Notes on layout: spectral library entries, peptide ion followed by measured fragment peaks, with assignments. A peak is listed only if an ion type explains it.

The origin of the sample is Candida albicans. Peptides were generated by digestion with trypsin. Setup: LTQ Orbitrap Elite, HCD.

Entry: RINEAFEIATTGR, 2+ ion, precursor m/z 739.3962
```
102.056,16 (imm(E))
112.088,18 (imm(R-NH3))
120.081,27 (imm(F))
157.109,15 (y1-H2O+)
158.093,20 (y1-NH3+)
175.120,66 (y1+)
215.115,10 (y2-NH3+)
232.142,12 (y2+)
316.162,10 (y3-NH3+)
513.278,12 (b4+)
618.361,18 (y6+)
730.390,20 (parent-H2O++)
730.887,100 (parent-NH3++)
860.428,29 (b7+)
973.512,11 (b8+)
1044.559,11 (b9+)
1208.599,12 (y11+)
1321.689,13 (y12+)
```
Match probability: 0.99

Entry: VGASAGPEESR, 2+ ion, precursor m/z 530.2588
```
129.103,45 (a2+)
157.098,60 (b2+)
175.120,50 (y1+)
216.099,17 (int(GAS))
228.135,19 (b3+)
262.151,22 (y2+)
297.158,16 (b4-H2O+)
309.151,10 (y5++)
315.168,10 (b4+)
337.661,10 (y6++)
391.194,11 (y3+)
521.247,13 (parent-H2O++)
617.294,42 (y5+)
674.316,100 (y6+)
745.353,49 (y7+)
832.383,56 (y8+)
903.419,13 (y9+)
960.437,54 (y10+)
```
Match probability: 0.99

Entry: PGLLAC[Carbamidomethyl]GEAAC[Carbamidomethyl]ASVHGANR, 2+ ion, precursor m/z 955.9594
```
110.072,58 (imm(H))
127.087,16 (a2+)
155.083,63 (b2+)
175.120,26 (y1+)
240.172,15 (a3+)
268.167,100 (b3+)
353.259,24 (a4+)
381.251,20 (b4+)
417.223,29 (y4+)
424.293,21 (a5+)
452.287,30 (b5+)
554.284,36 (y5+)
740.384,21 (y7+)
971.458,25 (y9+)
1042.489,26 (y10+)
1113.528,39 (y11+)
1299.591,46 (y13+)
1459.621,61 (y14+)
1530.660,43 (y15+)
```
Match probability: 0.99

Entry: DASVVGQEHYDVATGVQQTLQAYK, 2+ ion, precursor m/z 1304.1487
```
110.072,62 (imm(H))
129.103,78 (y1-H2O+)
147.113,66 (y1+)
187.074,34 (b2+)
256.095,48 (b3-H2O+)
274.104,39 (b3+)
310.178,54 (y2+)
355.164,100 (b4-H2O+)
373.175,65 (b4+)
381.215,94 (y3+)
454.230,34 (b5-H2O+)
492.250,33 (y4-NH3+)
509.279,62 (y4+)
723.409,63 (y6+)
1149.560,46 (b22++)
1201.530,88 (b11+)
1300.565,53 (b12+)
1371.615,55 (b13+)
1406.742,39 (y13+)
1521.771,94 (y14+)
1821.925,60 (y16+)
```
Match probability: 0.99